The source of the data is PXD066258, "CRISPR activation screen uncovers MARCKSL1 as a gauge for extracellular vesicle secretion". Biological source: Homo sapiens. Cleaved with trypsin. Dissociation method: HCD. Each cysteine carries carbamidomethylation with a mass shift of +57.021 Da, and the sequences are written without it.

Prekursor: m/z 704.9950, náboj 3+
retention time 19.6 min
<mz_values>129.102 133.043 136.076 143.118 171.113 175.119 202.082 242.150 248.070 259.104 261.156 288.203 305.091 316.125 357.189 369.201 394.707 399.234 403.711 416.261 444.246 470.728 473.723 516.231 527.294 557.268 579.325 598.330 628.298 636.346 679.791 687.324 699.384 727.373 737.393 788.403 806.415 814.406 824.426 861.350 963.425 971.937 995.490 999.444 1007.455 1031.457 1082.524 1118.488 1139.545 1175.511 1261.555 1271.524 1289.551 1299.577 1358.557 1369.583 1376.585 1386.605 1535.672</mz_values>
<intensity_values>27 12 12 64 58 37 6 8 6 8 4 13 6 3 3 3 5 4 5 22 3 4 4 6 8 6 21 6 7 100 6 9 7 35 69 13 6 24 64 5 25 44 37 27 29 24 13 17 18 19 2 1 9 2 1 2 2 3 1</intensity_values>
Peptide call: VAAERAESCGSGNSTGYQIR 0.99
Theoretical neutral mass: 2111.9654 Da | Precursor error: -1.1 ppm | Share of listed intensity explained: 87% | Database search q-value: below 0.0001 | Species: Homo sapiens | Neutral mass: 2111.963 Da
Ion assignments:
Imm-C(cam): 133.043
Imm-Y: 136.076
a_2+: 143.118
b_2+: 171.113
y_1+: 175.119
NS internal: 202.082
b_3+: 242.150
SC internal: 248.070
SGN internal: 259.104
y_2+: 288.203
SCG internal: 305.091
GSGN internal: 316.125
AER internal: 357.189
y_6++: 369.201
y_3-NH3+: 399.234
y_7-H2O++: 403.711
y_3+: 416.261
b_10++: 516.231
b_5+: 527.294
y_4+: 579.325
b_6+: 598.330
y_5+: 636.346
b_14-H2O++: 679.791
b_7+: 727.373
y_6+: 737.393
y_7-H2O+: 806.415
b_8+: 814.406
y_7+: 824.426
y_18-NH3++: 963.425
y_18++: 971.937
y_9+: 995.490
y_19++: 1007.455
b_10+: 1031.457
y_10+: 1082.524
b_11+: 1118.488
y_11+: 1139.545
b_12+: 1175.511
a_13+: 1261.555
b_13+: 1289.551
y_12+: 1299.577
y_13-NH3+: 1369.583
b_14+: 1376.585
y_13+: 1386.605